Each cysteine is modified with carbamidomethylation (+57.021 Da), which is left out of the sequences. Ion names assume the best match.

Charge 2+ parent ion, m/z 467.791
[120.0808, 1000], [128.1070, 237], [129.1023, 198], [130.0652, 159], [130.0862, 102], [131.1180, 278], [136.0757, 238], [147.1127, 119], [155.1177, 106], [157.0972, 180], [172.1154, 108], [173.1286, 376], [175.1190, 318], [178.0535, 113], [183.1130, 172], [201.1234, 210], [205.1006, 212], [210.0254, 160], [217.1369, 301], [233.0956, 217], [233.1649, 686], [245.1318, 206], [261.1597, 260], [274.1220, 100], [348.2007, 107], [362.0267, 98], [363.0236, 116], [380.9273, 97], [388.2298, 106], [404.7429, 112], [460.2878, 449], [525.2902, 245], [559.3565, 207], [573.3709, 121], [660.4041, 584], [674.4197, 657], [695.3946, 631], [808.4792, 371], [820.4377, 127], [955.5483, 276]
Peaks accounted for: 175.1190 y1 +R | 460.2878 y4 +TAL | 573.3709 y5 +L | 674.4197 y6 +T | 261.1597 b2 +LF | 233.1649 a2 | 120.0808 imm F
Peptide candidates:
1. LFTLTALR (prob. 98%)
Mods: none
Molecular formula: C44H75N11O11
Calculated monoisotopic mass: 933.5648 Da
Intensity explained: 34%
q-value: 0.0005
Taxon: Homo sapiens
Measured neutral mass: 933.567 Da
Residues whose order the peaks leave open: L1-F2, T5-L7

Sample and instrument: Sample from Homo sapiens. The sample: material: oocyte (single cell); time: metaphase II; treatment: in vitro maturation. The digestion used trypsin. Data were collected with HCD fragmentation on Q Exactive HF.